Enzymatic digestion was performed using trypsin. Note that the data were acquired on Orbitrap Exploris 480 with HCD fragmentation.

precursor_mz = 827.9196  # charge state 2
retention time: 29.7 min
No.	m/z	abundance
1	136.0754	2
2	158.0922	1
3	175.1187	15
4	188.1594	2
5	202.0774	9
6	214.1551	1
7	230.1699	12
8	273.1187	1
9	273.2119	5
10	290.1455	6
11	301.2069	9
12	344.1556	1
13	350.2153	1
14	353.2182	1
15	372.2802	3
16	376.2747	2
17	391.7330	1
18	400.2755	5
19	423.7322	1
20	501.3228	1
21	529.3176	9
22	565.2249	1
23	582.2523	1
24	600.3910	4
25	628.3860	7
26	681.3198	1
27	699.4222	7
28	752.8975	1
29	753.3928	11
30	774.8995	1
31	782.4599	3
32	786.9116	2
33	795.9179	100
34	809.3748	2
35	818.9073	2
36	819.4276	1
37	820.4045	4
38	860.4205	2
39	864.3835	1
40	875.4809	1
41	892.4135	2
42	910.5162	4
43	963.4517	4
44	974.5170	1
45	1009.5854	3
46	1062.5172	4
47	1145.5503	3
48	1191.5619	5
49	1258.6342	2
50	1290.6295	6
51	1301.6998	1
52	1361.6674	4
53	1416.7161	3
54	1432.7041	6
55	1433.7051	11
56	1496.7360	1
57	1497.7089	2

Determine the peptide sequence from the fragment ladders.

In neutral form, the 2+ precursor at m/z 827.9196 has a mass of 1653.825 Da.

y series, read from the C-terminus, starting from water plus a proton (19.018):
y1 175.1187: +156.1009 = R
y2 290.1455: +115.0268 = D
y4 582.2523: +292.1068 = perhaps E + Y (order unknown)
y5 681.3198: +99.0675 = V
y6 809.3748: +128.0550 = Q
From the final y ion to the whole peptide (MH+): 845.46 = a gap, not read here

b ions read from the N-terminal end; the starting point is a proton (1.007):
b1 301.2069: +300.1996 = A with the terminal +229.16
b2 400.2755: +99.0686 = V
b3 529.3176: +129.0421 = E
b4 628.3860: +99.0684 = V
b5 699.4222: +71.0362 = A
b7 974.5170: +275.0948 = perhaps M(+15.99) + Q (order unknown)

Between the cleavages of b 699.4222 and y 809.3748, by the precursor mass: 147.04 = M(+15.99)

Putting the steps together: (tmt)-AVEVAM(ox)QV(292.1068 Da)DR. This is not a full sequence.

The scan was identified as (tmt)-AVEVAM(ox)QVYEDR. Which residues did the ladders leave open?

292.1068 Da is YE, whose residues add up to 292.106.
Total: 1653.824 Da calculated, 1653.825 Da from the precursor.

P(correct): 99%
Assigned peaks: Imm-Y (136.0754) | y1-NH3 (158.0922) | y1 (175.1187) | intact tag (230.1699) | y2-NH3 (273.1187) | a1 (273.2119) | y2 (290.1455) | b1 (301.2069) | a2 (372.2802) | b2 (400.2755) | a3 (501.3228) | b3 (529.3176) | y4-NH3 (565.2249) | y4 (582.2523) | a4 (600.3910) | b4 (628.3860) | y5 (681.3198) | b5 (699.4222) | b6-CH4SO (782.4599) | parent-CH4SO++ (795.9179) | y6 (809.3748) | parent-H2O++ (818.9073) | y7-CH4SO (892.4135) | b7-CH4SO (910.5162) | y8-CH4SO (963.4517) | b7 (974.5170) | b8-CH4SO (1009.5854) | y9-CH4SO (1062.5172) | y10-CH4SO (1191.5619) | y11-CH4SO (1290.6295) | b10-CH4SO (1301.6998) | b11-CH4SO (1416.7161)